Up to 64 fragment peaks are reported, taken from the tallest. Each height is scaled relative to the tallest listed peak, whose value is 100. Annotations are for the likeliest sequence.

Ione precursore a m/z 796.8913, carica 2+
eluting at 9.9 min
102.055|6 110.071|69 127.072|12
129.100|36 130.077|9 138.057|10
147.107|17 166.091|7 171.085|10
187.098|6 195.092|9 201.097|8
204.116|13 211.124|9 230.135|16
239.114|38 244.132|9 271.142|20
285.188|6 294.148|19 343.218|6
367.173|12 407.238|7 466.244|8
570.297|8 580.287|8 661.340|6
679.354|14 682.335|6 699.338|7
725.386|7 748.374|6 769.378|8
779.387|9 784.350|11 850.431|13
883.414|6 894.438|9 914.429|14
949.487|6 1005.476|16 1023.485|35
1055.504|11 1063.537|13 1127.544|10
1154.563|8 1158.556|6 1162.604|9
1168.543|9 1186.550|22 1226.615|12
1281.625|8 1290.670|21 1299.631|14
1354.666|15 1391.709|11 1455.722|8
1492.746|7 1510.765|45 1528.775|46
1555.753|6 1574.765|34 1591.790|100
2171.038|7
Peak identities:
102.055: imm. E
110.071: imm. H
239.114: b(2)
294.148: y(2)
367.173: b(4)
407.238: y(3)
466.244: b(5)
570.297: y(4)
580.287: b(6)
661.340: b(7)-H2O
679.354: b(7)
699.338: y(5)
748.374: b(8)-H2O
850.431: y(7)-CH4SO
894.438: b(9)
914.429: y(7)
1005.476: b(10)-H2O
1023.485: b(10)
1063.537: y(9)-CH4SO
1127.544: y(9)
1158.556: a(11)
1168.543: b(11)-H2O
1186.550: b(11)
1226.615: y(10)
1281.625: b(12)-H2O
1290.670: y(12)-CH4SO
1299.631: b(12)
1354.666: y(12)
1455.722: y(13)
Interpretation: HTGAVNVSQEYLM(ox)K - 0.99
Modifications: oxidation on M13
Precursor error: +1.0 ppm
Cleavages seen: 10 of 13
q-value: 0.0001
Order not shown by the fragments: G3-A4, S8-Q9, M13-K14

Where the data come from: Proteins were subjected to digestion with trypsin.